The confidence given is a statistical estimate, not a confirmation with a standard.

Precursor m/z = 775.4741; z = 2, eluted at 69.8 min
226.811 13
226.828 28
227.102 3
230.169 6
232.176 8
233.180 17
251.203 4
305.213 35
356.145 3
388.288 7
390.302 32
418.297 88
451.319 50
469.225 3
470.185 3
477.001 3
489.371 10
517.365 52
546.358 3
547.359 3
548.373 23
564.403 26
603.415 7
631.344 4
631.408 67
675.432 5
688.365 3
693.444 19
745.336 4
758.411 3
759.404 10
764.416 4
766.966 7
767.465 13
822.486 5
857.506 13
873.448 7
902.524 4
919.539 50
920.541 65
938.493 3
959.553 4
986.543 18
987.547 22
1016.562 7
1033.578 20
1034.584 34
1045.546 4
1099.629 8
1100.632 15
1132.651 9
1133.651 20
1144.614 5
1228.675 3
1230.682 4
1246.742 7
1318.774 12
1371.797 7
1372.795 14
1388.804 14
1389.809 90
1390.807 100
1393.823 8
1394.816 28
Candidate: [+304.2071]-LVNPEELK[+304.2071] 99%
Monoisotopic mass: 1548.9372 Da
Mass error: -2.3 ppm
Matched intensity: 49%
Cleavages seen: 7 of 7
Residues whose order the peaks leave open: none
Peak annotations:
227.10  internal-PE
305.21  tag ion
356.15  internal-PEE
390.30  a1+
418.30  b1+
451.32  y1+
469.23  internal-PEEL
470.19  internal-NPEE
489.37  a2+
517.37  b2+
564.40  y2+
603.42  a3+
631.41  b3+
675.43  y3-H2O+
693.44  y3+
766.97  parent-NH3++
767.47  parent-NH3++ 13C
822.49  y4+
857.51  b5+
919.54  y5+
986.54  b6+
987.55  b6+ 13C
1016.56  y6-NH3+
1033.58  y6+
1099.63  b7+
1132.65  y7+

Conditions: The peptides come from proteins digested with trypsin. Recorded on Orbitrap Fusion Lumos.